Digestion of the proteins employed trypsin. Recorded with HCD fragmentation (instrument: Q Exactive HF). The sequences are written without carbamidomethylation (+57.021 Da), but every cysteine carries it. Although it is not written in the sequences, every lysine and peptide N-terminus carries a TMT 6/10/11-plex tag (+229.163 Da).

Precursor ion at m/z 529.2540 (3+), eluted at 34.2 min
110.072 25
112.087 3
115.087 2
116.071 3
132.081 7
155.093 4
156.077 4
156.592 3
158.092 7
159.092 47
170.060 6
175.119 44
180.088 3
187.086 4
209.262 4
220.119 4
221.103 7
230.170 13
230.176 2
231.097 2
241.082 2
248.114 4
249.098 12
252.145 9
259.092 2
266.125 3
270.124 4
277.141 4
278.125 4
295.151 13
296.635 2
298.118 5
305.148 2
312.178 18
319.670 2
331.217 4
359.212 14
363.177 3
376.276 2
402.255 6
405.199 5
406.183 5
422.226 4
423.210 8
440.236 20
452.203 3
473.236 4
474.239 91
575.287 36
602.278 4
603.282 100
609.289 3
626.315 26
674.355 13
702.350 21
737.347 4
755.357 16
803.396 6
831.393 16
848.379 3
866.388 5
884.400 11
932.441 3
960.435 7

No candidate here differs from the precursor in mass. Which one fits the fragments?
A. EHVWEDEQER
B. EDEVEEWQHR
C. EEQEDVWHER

B
Count the b and y ions that match: 2 for A, 13 for B and 2 for C.

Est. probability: 0.99
Explained peaks: 603.282 b3, 474.239 b2, 159.092 imm. W, 175.119 y1, 575.287 a3, 626.315 y4, 110.072 imm. H, 702.350 b4, 440.236 y3, 312.178 y2, 831.393 b5, 755.357 y5, 359.212 b1, 674.355 a4, 295.151 y2-NH3, 230.170 intact tag, 884.400 y6, 423.210 y3-NH3, 158.092 y1-NH3, 960.435 b6, 803.396 a5, 866.388 y6-H2O, 737.347 y5-H2O, 422.226 y3-H2O, 331.217 a1, 609.289 y4-NH3, 266.125 internal QH, 112.087 imm. R-NH3, 932.441 a6, 156.592 y2 2+, 452.203 internal WQH, 305.148 y4-NH3 2+, 231.097 internal EE-CO, 241.082 internal EE-H2O, 259.092 internal EE